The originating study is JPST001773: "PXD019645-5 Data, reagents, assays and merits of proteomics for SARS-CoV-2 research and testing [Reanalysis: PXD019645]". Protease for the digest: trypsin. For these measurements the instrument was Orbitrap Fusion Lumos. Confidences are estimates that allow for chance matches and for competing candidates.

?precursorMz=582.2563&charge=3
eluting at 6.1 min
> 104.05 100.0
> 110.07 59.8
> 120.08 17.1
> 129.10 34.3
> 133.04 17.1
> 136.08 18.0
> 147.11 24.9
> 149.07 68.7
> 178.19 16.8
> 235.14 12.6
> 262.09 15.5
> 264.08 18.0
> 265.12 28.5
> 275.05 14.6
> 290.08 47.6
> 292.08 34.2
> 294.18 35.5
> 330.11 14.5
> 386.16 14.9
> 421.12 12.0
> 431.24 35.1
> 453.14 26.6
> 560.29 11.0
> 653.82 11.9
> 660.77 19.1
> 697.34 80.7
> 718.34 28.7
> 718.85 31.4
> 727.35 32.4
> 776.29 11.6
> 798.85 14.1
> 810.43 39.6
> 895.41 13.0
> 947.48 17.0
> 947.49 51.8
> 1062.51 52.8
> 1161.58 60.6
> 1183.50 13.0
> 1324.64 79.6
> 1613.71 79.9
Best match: MC(+57.02)EYVDHLHEHFK
Assignment confidence: very strong
Calculated mass: 1743.7497 Da
Precursor error: -1.5 ppm
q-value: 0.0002
Neutral mass: 1743.747 Da
Stretches of unproven order: none
Marked peaks:
147.11: y1 +K
294.18: y2 +F
431.24: y3 +H
560.29: y4 +E
697.34: y5 +H
810.43: y6 +L
947.49: y7 +H
1062.51: y8 +D
1161.58: y9 +V
1324.64: y10 +Y
727.35: y11²⁺ +E
1613.71: y12 +C(+57.02)
292.08: b2 +MC(+57.02)
421.12: b3 +E
129.10: y1-H2O
653.82: y10-H2O²⁺
718.34: y11-H2O²⁺
798.85: y12-NH3²⁺
264.08: a2
262.09: internal C(+57.02)E-CO
290.08: internal C(+57.02)E
453.14: internal C(+57.02)EY
104.05: immonium M
110.07: immonium H
120.08: immonium F
133.04: immonium C(cam)
136.08: immonium Y
718.85: y11-H2O²⁺ 13C